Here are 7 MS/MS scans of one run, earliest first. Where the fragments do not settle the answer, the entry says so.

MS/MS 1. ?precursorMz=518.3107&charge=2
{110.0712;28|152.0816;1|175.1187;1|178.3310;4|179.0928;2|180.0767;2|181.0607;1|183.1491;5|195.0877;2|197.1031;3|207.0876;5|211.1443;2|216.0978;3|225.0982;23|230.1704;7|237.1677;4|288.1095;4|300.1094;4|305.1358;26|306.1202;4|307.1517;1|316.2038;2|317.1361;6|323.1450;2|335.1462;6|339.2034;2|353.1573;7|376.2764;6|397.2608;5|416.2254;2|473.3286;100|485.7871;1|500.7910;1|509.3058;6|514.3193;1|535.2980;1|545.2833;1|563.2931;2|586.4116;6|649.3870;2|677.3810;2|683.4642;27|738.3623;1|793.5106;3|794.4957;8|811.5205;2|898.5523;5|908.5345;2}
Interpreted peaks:
- 110.0712: H immonium
- 183.1491: PI-28 internal
- 197.1031: a2
- 207.0876: b2-18
- 211.1443: PI internal
- 216.0978: SQ internal
- 225.0982: b2
- 230.1704: whole tag
- 335.1462: b3-18
- 339.2034: QPI internal
- 353.1573: b3
- 376.2764: y1
- 473.3286: y2
- 509.3058: parent-18^2+
- 535.2980: a5
- 545.2833: b5-18
- 563.2931: b5
- 586.4116: y3
- 683.4642: y4
- 794.4957: y5-17
- 811.5205: y5
- 898.5523: y6
Top candidate: HSQPIPK(tmt), probability 99%
Modifications: a TMT 6/10/11-plex tag on K7
Monoisotopic mass: 1034.6076 Da
Explained intensity: 75%
Cleavages seen: 6 of 6
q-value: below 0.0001

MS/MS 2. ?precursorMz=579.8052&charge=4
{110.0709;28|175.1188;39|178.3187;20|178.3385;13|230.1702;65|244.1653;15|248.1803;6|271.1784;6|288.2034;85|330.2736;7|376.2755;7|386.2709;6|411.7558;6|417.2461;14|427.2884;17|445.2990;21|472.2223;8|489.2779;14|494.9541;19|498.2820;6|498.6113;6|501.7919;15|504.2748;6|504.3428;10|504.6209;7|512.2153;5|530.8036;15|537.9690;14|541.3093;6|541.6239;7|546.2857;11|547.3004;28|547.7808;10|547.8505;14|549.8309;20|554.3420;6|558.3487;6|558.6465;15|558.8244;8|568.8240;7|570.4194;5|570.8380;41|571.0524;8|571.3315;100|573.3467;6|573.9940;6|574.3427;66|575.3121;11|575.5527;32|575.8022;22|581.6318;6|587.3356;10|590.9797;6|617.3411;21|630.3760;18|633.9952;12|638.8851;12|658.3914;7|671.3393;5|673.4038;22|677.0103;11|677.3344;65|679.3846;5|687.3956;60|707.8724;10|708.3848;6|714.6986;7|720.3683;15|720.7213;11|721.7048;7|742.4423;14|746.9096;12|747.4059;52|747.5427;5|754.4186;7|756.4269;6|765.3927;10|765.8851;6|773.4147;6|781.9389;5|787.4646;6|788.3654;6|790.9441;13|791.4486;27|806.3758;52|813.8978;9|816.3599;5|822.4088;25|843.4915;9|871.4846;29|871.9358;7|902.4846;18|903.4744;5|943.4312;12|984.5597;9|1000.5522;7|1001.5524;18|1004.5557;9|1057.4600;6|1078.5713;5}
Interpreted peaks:
- 110.0709: H immonium
- 175.1188: y1
- 230.1702: whole tag
- 271.1784: y2-17
- 288.2034: y2
- 330.2736: a1
- 417.2461: y3
- 427.2884: b2-18
- 445.2990: b2
- 472.2223: y7^2+
- 546.2857: y4
- 547.3004: b10^3+
- 574.3427: b3
- 575.3121: parent-18^4+
- 575.5527: parent-17^4+
- 575.8022: parent-17^4+ iso1
- 581.6318: y12^3+
- 587.3356: NDK(tmt) internal
- 590.9797: b11^3+
- 630.3760: b7^2+
- 633.9952: b12^3+
- 673.4038: b4
- 677.0103: b13^3+
- 677.3344: y5
- 687.3956: b8^2+
- 707.8724: y9^2+
- 714.6986: b14^3+
- 746.9096: b9-18^2+
- 747.4059: b9-17^2+
- 765.3927: y10^2+
- 787.4646: b5
- 788.3654: y6-18
- 806.3758: y6
- 813.8978: y11-17^2+
- 822.4088: y11^2+
- 871.9358: y12^2+
- 902.4846: b6
- 943.4312: y7
- 1057.4600: y8
Top candidate: K(tmt)SEVNDK(tmt)NHEMEEIR, probability 98%
Modifications: a TMT 6/10/11-plex tag on K1 and a TMT 6/10/11-plex tag on K7
Monoisotopic mass: 2315.1945 Da
Explained intensity: 55%
Cleavages seen: 13 of 14
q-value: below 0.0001

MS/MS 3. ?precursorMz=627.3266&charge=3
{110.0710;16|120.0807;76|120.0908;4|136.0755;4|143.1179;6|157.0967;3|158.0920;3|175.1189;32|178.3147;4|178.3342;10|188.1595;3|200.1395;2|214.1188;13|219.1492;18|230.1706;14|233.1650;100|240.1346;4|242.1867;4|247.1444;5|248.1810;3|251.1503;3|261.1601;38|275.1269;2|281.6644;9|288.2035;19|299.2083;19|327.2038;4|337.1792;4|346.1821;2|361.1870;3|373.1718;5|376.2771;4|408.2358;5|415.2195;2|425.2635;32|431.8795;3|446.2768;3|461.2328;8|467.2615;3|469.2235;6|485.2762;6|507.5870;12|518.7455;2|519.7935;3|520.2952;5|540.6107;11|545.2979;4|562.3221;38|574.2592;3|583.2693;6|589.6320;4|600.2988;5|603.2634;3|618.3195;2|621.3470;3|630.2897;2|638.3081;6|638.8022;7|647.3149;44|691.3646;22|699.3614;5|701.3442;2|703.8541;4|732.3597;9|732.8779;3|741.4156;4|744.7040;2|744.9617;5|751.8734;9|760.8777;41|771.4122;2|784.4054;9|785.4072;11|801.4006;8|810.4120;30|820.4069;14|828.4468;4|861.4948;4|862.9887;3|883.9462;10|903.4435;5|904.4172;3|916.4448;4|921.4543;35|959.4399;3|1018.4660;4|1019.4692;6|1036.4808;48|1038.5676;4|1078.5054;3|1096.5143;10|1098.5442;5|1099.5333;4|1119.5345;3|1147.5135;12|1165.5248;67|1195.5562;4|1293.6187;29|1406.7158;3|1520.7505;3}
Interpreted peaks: none made
Top candidate: no peptide assigned

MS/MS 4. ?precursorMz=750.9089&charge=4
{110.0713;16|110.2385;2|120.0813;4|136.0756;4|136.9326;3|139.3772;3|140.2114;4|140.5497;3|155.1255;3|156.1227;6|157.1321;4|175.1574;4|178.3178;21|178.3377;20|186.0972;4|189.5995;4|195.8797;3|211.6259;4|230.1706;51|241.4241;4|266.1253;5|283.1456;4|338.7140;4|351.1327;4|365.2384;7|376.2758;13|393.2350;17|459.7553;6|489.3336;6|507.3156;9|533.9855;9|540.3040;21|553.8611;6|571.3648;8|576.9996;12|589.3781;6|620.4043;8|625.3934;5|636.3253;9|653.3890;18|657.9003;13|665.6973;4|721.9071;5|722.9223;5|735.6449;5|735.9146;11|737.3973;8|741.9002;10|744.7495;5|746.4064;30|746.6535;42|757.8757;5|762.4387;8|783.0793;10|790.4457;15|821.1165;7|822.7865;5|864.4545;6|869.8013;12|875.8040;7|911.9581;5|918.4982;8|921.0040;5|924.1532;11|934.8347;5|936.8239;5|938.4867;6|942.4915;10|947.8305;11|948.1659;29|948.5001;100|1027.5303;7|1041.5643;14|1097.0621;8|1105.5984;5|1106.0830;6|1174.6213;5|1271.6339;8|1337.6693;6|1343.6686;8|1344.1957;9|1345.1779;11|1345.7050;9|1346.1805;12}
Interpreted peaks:
- 110.0713: H immonium
- 120.0813: F immonium
- 136.0756: Y immonium
- 230.1706: whole tag
- 365.2384: a1
- 376.2758: y1
- 393.2350: b1
- 459.7553: b5^2+
- 489.3336: y4^2+
- 507.3156: y2
- 533.9855: y9^3+
- 540.3040: b2
- 553.8611: y5^2+
- 576.9996: y10^3+
- 589.3781: y6^2+
- 620.4043: y3
- 625.3934: a3
- 636.3253: b8^2+
- 653.3890: b3
- 657.9003: y7^2+
- 665.6973: y12^3+
- 737.3973: y14^3+
- 746.4064: parent-17^4+
- 746.6535: parent-17^4+ iso1
- 783.0793: y15^3+
- 790.4457: b4
- 869.8013: y17^3+
- 911.9581: b12^2+
- 918.4982: b5
- 921.0040: y11-17^2+
- 1041.5643: y13^2+
- 1097.0621: y14-17^2+
- 1105.5984: y14^2+
- 1271.6339: b8
Top candidate: (tmt)-YFLHQSHEEREHAEK(tmt)LMK(tmt) selected as M+1, probability 99%
Modifications: a TMT 6/10/11-plex tag on the N-terminus, a TMT 6/10/11-plex tag on K15 and a TMT 6/10/11-plex tag on K18
Monoisotopic mass: 2998.6056 Da
Explained intensity: 48%
Cleavages seen: 15 of 17
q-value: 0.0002

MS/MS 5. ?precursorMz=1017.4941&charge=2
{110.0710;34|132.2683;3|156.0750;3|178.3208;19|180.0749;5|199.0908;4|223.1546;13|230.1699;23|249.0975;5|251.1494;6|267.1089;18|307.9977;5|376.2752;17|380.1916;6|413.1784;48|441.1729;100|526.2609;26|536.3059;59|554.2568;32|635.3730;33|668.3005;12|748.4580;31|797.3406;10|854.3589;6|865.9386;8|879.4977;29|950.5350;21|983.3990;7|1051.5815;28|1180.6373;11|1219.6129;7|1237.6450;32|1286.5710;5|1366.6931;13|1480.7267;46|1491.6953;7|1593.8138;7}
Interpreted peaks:
- 110.0710: H immonium
- 223.1546: HI-28 internal
- 230.1699: whole tag
- 249.0975: EH-18 internal
- 251.1494: HI internal
- 267.1089: EH internal
- 376.2752: y1
- 380.1916: EHI internal
- 413.1784: a4
- 441.1729: b4
- 526.2609: a5
- 536.3059: y2
- 554.2568: b5
- 635.3730: y3
- 668.3005: b6
- 748.4580: y4
- 797.3406: b7
- 854.3589: b8
- 865.9386: y13^2+
- 879.4977: y5
- 950.5350: y6
- 983.3990: b9
- 1051.5815: y7
- 1237.6450: y9
- 1366.6931: y10
- 1480.7267: y11
- 1593.8138: y12
Top candidate: SSEHINEGETAMLVC(cam)K(tmt), probability 99%
Modifications: carbamidomethylation on C15 and a TMT 6/10/11-plex tag on K16
Monoisotopic mass: 2032.9761 Da
Explained intensity: 91%
Cleavages seen: 13 of 15
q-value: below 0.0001

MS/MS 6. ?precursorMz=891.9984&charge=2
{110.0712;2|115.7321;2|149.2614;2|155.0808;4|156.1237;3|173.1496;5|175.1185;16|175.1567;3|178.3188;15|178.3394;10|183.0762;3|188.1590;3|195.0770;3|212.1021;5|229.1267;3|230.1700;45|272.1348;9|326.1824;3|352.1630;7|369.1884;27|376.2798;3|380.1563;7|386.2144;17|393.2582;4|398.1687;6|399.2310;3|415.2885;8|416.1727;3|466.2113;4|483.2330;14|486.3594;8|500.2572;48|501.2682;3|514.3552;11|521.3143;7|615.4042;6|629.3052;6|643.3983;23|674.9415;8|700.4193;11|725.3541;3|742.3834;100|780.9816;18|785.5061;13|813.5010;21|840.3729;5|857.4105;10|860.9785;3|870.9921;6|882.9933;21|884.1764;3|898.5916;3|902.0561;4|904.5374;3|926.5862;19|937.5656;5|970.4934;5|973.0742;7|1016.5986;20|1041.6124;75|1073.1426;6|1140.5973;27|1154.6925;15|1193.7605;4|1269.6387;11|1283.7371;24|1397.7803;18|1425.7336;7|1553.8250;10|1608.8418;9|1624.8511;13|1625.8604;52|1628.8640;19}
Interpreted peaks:
- 175.1185: y1
- 212.1021: NP internal
- 230.1700: whole tag
- 272.1348: y2-17
- 369.1884: y3-17
- 386.2144: y3
- 415.2885: b2
- 483.2330: y4-17
- 486.3594: a3
- 500.2572: y4
- 514.3552: b3
- 521.3143: b8^2+
- 615.4042: a4
- 629.3052: y5
- 643.3983: b4
- 700.4193: b5
- 725.3541: y6-17
- 742.3834: y6
- 785.5061: a6
- 813.5010: b6
- 857.4105: y7
- 882.9933: parent-18^2+
- 898.5916: a7
- 926.5862: b7
- 970.4934: y8
- 1041.6124: b8
- 1140.5973: y10
- 1154.6925: b9
- 1269.6387: y11
- 1283.7371: b10
- 1397.7803: b11
- 1425.7336: y13
Top candidate: (tmt)-KGVEGLIDIENPNR, probability 80%; alternatively K(tmt)GVEGLIDIENPNR, probability 15%

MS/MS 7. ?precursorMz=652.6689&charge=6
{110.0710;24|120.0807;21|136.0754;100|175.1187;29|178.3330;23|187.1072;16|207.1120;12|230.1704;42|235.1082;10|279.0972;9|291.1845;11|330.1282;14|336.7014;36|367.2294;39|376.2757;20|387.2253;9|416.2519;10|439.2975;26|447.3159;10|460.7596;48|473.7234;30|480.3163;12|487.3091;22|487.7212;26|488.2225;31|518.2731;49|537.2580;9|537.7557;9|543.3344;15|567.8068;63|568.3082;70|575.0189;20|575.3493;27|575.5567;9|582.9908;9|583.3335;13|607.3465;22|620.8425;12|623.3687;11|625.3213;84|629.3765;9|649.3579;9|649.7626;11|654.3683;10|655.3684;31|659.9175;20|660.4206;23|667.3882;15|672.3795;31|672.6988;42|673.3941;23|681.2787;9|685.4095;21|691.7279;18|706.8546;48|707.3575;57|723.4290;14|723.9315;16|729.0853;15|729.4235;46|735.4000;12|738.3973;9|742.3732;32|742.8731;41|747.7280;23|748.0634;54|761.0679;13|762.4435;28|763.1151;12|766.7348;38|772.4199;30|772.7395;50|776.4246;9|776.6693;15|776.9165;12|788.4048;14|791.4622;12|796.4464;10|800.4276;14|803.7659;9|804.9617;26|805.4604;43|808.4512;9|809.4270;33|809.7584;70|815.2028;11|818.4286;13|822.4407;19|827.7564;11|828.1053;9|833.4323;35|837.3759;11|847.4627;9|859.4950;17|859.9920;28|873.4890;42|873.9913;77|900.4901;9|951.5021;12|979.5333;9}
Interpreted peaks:
- 110.0710: H immonium
- 120.0807: F immonium
- 136.0754: Y immonium
- 175.1187: y1
- 230.1704: whole tag
- 291.1845: b3^2+
- 330.1282: DVD internal
- 336.7014: y5^2+
- 367.2294: b1
- 387.2253: y6^2+
- 460.7596: y7^2+
- 480.3163: b2
- 518.2731: y8^2+
- 567.8068: y9^2+
- 568.3082: y9^2+ iso1
- 575.3493: y4
- 623.3687: b7^2+
- 625.3213: y10^2+
- 655.3684: y5-17
- 706.8546: y11^2+
- 707.3575: y11^2+ iso1
- 723.4290: b9^2+
- 723.9315: b9^2+ iso1
- 742.3732: y12^2+
- 742.8731: y12^2+ iso1
- 747.7280: b16^3+
- 748.0634: b16^3+ iso1
- 766.7348: b17^3+
- 796.4464: b10-17^2+
- 804.9617: b10^2+
- 805.4604: b10^2+ iso1
- 809.4270: b18^3+
- 809.7584: b18^3+ iso1
- 873.4890: b11^2+
- 873.9913: b11^2+ iso1
- 979.5333: b13^2+
Top candidate: (tmt)-HITGSYK(tmt)VTYHPDGPEGQAYDVDFTPPFRR selected as M+2, probability 99%
Modifications: a TMT 6/10/11-plex tag on the N-terminus and a TMT 6/10/11-plex tag on K7
Monoisotopic mass: 3907.9688 Da
Explained intensity: 55%
Cleavages seen: 20 of 29
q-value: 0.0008

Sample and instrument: The sample material stems from Homo sapiens. Conditions of this sample: material: cultured cells. The proteins underwent trypsin digestion. Fragmentation by HCD; spectra measured on Orbitrap Fusion Lumos.